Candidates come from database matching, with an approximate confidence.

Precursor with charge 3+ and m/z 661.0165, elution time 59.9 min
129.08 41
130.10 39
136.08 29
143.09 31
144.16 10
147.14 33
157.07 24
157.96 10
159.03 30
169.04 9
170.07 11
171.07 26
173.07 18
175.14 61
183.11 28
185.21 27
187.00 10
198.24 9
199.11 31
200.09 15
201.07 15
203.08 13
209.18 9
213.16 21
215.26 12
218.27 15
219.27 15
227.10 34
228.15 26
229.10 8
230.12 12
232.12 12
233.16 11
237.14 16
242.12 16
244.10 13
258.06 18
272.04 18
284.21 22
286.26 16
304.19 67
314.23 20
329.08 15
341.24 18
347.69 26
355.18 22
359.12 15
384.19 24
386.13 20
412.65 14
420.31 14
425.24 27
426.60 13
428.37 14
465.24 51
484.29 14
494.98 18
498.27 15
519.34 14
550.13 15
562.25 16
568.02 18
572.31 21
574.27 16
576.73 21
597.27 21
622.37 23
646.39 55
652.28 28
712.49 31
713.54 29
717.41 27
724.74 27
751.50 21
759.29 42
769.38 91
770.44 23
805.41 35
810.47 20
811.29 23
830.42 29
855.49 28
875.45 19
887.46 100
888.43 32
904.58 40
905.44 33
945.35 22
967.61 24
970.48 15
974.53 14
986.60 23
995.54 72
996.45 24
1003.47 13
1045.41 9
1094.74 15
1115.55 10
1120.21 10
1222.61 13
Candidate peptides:
  RVVELDGPEVGALQVDER (confidence 0.99)
Molecular formula: C84H141N25O30 | Bond coverage: 12 of 17 | Protein: Cell division control protein Cdc48 (MSMEG_0858, A0QQS4) | Taxon: Mycolicibacterium smegmatis | Measured neutral mass: 1980.028 Da | Order not shown by the fragments: R1-V3, L5-D6, Q14-D16
Fragment ions: a1 at 129.08 | y1 at 175.14 | y2 at 304.19 | b3 at 355.18 | b4 at 484.29 | b9^2 at 498.27 | y5 at 646.39 | b6 at 712.49 | y6 at 759.29 | b7 at 769.38 | b7 M+1 at 770.44 | y7 at 830.42 | y8 at 887.46 | y8 M+1 at 888.43 | y9 at 986.60 | b9 at 995.54 | b9 M+1 at 996.45 | y10 at 1115.55 | b12 at 1222.61

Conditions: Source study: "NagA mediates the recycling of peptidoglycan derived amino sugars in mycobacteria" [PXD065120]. The sample was taken from Mycolicibacterium smegmatis. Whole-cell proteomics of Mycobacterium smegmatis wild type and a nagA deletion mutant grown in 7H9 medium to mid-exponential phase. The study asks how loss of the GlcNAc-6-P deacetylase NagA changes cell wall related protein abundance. Experimental condition: material: whole cells; medium: Middlebrook 7H9; time: mid-exponential phase (OD600 0.8); genotype: nagA deletion mutant. Enzymatic digestion was performed using trypsin. The mass spectrometer used for acquisition was Orbitrap Fusion. Fragment masses are of low resolution, good to about 0.5 m/z.